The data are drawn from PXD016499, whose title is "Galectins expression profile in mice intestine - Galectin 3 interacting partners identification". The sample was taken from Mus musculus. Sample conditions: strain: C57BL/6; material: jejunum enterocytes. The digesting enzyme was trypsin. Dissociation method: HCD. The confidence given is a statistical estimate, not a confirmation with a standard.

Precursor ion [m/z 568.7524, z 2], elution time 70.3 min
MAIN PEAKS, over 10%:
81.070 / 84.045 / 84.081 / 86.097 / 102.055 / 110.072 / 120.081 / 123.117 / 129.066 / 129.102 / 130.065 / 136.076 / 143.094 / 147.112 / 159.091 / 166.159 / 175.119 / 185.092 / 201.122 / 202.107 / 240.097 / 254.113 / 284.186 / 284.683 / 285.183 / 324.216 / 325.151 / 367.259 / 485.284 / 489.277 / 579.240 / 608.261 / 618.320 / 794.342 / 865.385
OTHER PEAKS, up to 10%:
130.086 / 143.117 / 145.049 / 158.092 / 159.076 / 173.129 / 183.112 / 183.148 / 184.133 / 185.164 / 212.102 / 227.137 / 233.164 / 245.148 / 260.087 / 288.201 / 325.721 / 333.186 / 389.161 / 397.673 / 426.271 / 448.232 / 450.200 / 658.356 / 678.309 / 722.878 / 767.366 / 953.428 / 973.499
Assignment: (ac)-AASAWC(cam)C(cam)LR
Match probability: 0.99
Modifications: acetylation on the N-terminus, carbamidomethylation on C6 and carbamidomethylation on C7
Precursor mass error: -0.0 ppm
Bond coverage: 7 of 8
Protein: SPRY domain-containing protein 7 (Spryd7, Q3TFQ1)
Residues: 2-10
Taxon: Mus musculus
Peak annotations:
86.097	imm(L/I)
158.092	y_1-NH3+
159.091	imm(W)
175.119	y_1+
185.092	b_2+
254.113	b_3-H2O+
288.201	y_2+
325.151	b_4-H2O+
389.161	y_5-NH3++
397.673	y_5++
448.232	y_3+
608.261	y_4+
794.342	y_5+
865.385	y_6+